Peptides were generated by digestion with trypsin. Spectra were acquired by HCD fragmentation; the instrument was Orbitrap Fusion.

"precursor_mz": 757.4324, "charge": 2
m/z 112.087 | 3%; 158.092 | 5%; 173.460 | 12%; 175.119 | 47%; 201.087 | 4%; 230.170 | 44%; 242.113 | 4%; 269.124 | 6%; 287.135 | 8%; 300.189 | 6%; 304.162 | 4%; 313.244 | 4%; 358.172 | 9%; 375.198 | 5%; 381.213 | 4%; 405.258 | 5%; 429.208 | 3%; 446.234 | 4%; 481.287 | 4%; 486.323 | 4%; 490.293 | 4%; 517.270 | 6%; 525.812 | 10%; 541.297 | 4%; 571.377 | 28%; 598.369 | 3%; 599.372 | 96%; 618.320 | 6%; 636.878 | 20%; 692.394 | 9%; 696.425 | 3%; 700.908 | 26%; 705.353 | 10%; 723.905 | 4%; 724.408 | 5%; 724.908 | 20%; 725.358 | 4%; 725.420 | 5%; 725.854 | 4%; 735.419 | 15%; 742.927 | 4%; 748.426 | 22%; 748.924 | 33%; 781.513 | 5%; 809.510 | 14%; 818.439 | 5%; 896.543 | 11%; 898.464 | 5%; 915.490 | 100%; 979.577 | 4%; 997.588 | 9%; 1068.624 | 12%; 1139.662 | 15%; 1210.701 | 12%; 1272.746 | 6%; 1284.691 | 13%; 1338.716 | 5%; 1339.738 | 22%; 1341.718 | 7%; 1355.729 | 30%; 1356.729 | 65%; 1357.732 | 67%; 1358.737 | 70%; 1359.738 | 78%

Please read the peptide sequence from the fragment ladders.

The precursor ion at m/z 757.4324 carries charge 2+, so its neutral mass is 1512.850 Da.

y fragments, read from the C-terminus, starting with one water and one proton (19.018):
y1 175.119: +156.101 = R
y2 304.162: +129.043 = E
y3 375.198: +71.036 = A
y4 446.234: +71.036 = A
y5 517.270: +71.036 = A
y6 618.320: +101.050 = T
y7 705.353: +87.033 = S
y8 818.439: +113.086 = L/I
y9 915.490: +97.051 = P
y10 1272.746: +357.256 = K(+229.16)
From the final y ion to the full peptide (MH+): 241.11 = a gap that this step does not resolve

For the b series, read from the N-terminus and start from a proton (1.007):
b ion 242.113: +241.106 = a gap that this step does not resolve
b ion 599.372: +357.259 = K(+229.16)
b ion 696.425: +97.053 = P
b ion 809.510: +113.085 = L/I
b ion 896.543: +87.033 = S
b ion 997.588: +101.045 = T
b ion 1068.624: +71.036 = A
b ion 1139.662: +71.038 = A
b ion 1210.701: +71.039 = A
b ion 1339.738: +129.037 = E
Subtracting water and the last b ion from MH+: 156.11 = R

What the steps support is {241.106}K[TMT6plex]PLSTAAAER; they leave the rest open. Any L could be I.

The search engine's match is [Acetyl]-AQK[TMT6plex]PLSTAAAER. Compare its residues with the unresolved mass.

241.106: [Acetyl]-AQ, 241.106 by calculation
Total: 1512.846 Da calculated, 1512.850 Da from the precursor.

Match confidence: 99%
Peak labels:
112.09	Imm-R-NH3
158.09	y1-NH3
175.12	y1
201.09	int. AE
230.17	whole tag
242.11	b2
287.14	y2-NH3
304.16	y2
358.17	y3-NH3
375.20	y3
429.21	y4-NH3
446.23	y4
486.32	int. QK[TMT6plex]
490.29	b7-H2O++
517.27	y5
525.81	b8-H2O++
541.30	int. PLSTAA
571.38	a3
599.37	b3
618.32	y6
636.88	y10++
692.39	y11-NH3++
696.43	b4
700.91	y11++
705.35	y7
748.43	p-H2O++
748.92	p-NH3++
781.51	a5
809.51	b5
818.44	y8
896.54	b6
898.46	y9-NH3
915.49	y9
979.58	b7-H2O
997.59	b7
1068.62	b8
1139.66	b9
1210.70	b10
1272.75	y10
1339.74	b11